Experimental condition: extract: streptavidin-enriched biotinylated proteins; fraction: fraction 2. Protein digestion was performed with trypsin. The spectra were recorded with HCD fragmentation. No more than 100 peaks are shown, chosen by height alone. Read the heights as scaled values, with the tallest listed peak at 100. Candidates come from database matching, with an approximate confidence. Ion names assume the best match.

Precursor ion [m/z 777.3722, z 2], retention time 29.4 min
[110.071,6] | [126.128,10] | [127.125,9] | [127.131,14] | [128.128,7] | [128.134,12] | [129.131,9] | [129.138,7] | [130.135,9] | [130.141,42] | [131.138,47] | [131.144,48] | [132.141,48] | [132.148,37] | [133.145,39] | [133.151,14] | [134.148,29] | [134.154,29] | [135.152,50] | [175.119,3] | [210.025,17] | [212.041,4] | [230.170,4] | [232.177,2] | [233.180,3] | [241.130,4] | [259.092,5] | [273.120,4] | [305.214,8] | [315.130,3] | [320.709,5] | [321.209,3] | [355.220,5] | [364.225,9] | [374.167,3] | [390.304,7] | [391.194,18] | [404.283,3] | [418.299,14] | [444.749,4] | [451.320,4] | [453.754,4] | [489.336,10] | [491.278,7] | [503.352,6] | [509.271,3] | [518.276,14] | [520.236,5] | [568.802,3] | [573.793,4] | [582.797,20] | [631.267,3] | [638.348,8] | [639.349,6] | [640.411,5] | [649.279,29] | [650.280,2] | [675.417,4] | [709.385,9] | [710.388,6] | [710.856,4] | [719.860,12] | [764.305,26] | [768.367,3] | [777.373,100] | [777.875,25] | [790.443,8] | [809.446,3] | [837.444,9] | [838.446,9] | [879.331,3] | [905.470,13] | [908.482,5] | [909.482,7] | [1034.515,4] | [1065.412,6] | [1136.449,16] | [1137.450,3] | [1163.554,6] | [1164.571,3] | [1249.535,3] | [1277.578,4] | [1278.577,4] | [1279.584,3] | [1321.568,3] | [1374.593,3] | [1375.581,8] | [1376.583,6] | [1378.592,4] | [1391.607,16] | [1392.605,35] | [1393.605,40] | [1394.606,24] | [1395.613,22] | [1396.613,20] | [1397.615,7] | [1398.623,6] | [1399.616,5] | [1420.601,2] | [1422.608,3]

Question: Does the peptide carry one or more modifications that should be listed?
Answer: Yes, report a TMTpro tag on the N-terminus.

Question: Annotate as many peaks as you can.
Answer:
y3 391.19
y4 520.24
y5 649.28
y6 764.31
y7 879.33
y8 1065.41
y9 1136.45
b1 418.30
b2 489.34
b3 675.42
b4 790.44
b5 905.47
b6 1034.52
b7 1163.55
b9²⁺ 710.86
y2-NH3 273.12
y3-NH3 374.17
y5-H2O 631.27
a1 390.30
p-H2O²⁺ 768.37
p²⁺ 777.37
whole tag 305.21
reporter 126.13
reporter 127.13
reporter 127.13
reporter 128.13
reporter 128.13
reporter 129.13
reporter 129.14
reporter 130.14
reporter 130.14
reporter 131.14
reporter 131.14
reporter 132.14
reporter 132.15
reporter 133.15
reporter 133.15
reporter 134.15
reporter 134.15
reporter 135.15
y5 13C 650.28
p²⁺ 13C 777.88
y9 13C 1137.45

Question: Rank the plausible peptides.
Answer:
#1 [TMTpro]-IAWDDEETRD (very strong)

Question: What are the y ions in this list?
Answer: y3, y4, y5, y6, y7, y8 and y9.

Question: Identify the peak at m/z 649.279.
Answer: The m/z 649.279 peak is y5, meaning the last 5 residues (EETRD), charge 1+.